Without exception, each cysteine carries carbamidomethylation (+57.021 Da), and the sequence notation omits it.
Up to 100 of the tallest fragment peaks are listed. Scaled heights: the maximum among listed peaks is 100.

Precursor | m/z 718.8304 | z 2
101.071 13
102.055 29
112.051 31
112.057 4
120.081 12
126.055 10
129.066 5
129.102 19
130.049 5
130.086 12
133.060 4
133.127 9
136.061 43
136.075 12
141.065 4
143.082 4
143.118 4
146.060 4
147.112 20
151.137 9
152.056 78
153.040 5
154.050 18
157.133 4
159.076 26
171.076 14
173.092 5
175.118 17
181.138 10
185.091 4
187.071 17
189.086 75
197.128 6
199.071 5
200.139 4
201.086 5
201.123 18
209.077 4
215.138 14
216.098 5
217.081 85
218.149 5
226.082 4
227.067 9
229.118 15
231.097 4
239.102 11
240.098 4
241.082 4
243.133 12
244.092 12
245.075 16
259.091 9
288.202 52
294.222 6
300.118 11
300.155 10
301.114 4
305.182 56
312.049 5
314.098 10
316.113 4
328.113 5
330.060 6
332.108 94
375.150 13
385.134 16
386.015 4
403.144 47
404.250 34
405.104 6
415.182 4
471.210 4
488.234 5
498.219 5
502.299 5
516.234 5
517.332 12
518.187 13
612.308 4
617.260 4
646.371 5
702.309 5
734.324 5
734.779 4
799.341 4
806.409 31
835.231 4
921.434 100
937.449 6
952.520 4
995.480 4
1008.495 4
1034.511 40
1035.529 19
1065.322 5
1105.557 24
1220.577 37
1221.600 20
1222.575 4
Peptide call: SEDALDCEIVSAK
Assignment confidence: very strong, 99%
Mods: only the fixed ones
Elemental formula: C58H97N15O25S
Mass error: -2.7 ppm
Matched intensity: 62%
Bonds covered: 11 of 12
Protein match: Adenylyl cyclase-associated protein 2 (CAP2, P40123)
Position in protein: 424-436
Organism: Homo sapiens
Stretches of unproven order: S1-E2
Annotated peaks:
921.434: y8
332.108: b3
217.081: b2
189.086: a2
305.182: y3
403.144: b4
1034.511: y9
1220.577: y11
404.250: y4
806.409: y7
102.055: Imm-E
159.076: internal SA
1105.557: y10
147.112: y1
129.102: y1-H2O
201.123: y2-NH3
187.071: internal DA
245.075: internal ED
385.134: b4-H2O
229.118: internal LD
215.138: internal EI-CO
518.187: internal LDCE
375.150: a4
243.133: internal EI
130.086: y1-NH3
517.332: y5
314.098: b3-H2O
300.155: internal DAL
227.067: internal ED-H2O
405.104: internal DCE
488.234: a5
199.071: b2-H2O
646.371: y6
516.234: b5
218.149: y2
498.219: b5-H2O
200.139: y2-H2O
141.065: internal SA-H2O
316.113: internal EDA
415.182: internal DALD

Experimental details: The analysed material came from Homo sapiens. Sample details: strain: HCA2-hTert; material: primary fibroblasts; genotype: ATG5 knockout; treatment: heavy SILAC labeling (13C6 Arg, 13C6 Lys); time: 4 days of labeling; medium: SILAC MEM with 15% dialyzed FBS; setting: confluent quiescent culture; fraction: 1. Fragmented by HCD.